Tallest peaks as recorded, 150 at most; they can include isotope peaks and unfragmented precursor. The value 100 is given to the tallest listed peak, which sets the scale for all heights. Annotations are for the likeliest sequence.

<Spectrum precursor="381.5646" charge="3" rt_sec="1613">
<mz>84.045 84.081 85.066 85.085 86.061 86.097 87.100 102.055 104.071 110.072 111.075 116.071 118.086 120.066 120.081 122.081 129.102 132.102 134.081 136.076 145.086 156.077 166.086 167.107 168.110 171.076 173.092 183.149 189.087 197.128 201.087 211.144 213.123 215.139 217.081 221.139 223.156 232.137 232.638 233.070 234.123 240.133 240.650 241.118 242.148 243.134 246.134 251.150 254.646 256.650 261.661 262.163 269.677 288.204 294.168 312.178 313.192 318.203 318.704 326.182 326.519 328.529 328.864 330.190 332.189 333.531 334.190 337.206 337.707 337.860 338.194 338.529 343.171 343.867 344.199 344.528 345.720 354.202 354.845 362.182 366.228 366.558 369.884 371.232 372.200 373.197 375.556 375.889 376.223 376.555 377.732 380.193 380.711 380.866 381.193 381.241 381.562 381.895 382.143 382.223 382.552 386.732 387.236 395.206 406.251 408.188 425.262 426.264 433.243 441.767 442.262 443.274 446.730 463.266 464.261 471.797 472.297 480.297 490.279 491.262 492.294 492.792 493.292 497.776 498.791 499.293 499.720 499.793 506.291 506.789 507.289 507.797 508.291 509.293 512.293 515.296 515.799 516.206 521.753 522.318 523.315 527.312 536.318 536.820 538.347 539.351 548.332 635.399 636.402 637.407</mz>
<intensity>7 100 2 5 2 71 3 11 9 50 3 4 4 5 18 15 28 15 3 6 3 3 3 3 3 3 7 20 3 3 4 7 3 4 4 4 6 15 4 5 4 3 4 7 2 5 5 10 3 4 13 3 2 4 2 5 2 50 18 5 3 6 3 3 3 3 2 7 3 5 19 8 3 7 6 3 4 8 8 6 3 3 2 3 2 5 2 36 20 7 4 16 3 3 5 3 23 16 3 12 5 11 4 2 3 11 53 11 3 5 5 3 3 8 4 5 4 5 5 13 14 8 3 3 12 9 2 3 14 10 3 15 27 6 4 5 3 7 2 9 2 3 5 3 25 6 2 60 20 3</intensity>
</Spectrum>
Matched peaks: imm. K-NH3 84.081, imm. L/I 86.097, y5 635.399, y3 425.262, imm. H 110.072, y5^2+ 318.203, precursor-NH3^3+ 375.889, b4 508.291, y4 538.347, precursor^3+ 381.562, y5 iso1 636.402, precursor-NH3^3+ iso1 376.223, internal-PL-CO 183.149, y5^2+ iso1 318.704, internal-ELH 380.193, precursor^3+ iso1 381.895, y1 132.102, y8^2+ 507.797, b8^2+ 506.291, b4-NH3 491.262, y8-H2O^2+ 498.791, y6^2+ 386.732, y3 iso1 426.264, imm. E 102.055, b8^2+ iso1 506.789, internal-LH 251.150, y8-H2O^2+ iso1 499.293, b3-NH3 354.202, b2-NH3 241.118, imm. E-H2O 84.045, precursor-NH3^3+ iso2 376.555, internal-PL 211.144, internal-ELH-H2O 362.182, internal-LH-CO 223.156, y4 iso1 539.351, b4 iso1 509.293, internal-ELH iso1 381.193, b4-NH3^2+ 246.134, b4-H2O 490.279, internal-EL 243.134, imm. K-NH3 iso1 85.085, internal-EL-CO 215.139, y6^2+ iso1 387.236, y2 288.204, b2-H2O 240.133, y5 iso2 637.407, b4^2+ 254.646, imm. L/I iso1 87.100, y7^2+ 443.274, y8-H2O^2+ iso2 499.793, b3 371.232, b8^2+ iso2 507.289, imm. H iso1 111.075, b5-H2O^2+ 294.168, y4^2+ 269.677
Likeliest peptide: KELHPLHRL
Confidence in the match: 0.99
Calculated mass: 1141.6720 Da | Mass error: -0.0 ppm | Matched intensity: 64% | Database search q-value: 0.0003 | From protein: Pseudouridylate synthase RPUSD2 (RPUSD2, Q8IZ73) | Taxon: Homo sapiens | Order not shown by the fragments: none

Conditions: Material from Homo sapiens was analysed. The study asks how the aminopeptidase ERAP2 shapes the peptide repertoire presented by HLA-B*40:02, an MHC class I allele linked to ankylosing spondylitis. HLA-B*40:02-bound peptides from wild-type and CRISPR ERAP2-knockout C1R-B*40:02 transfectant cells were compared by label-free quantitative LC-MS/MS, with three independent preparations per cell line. Recorded for this sample: strain: HMy2.C1R transfected with HLA-B*40:02; material: B lymphoblastoid cells; extract: HLA class I-bound peptides (W6/32 immunoaffinity, acid elution). The workflow contained no protease digestion step. The spectra come from Q Exactive, and fragmentation was by HCD.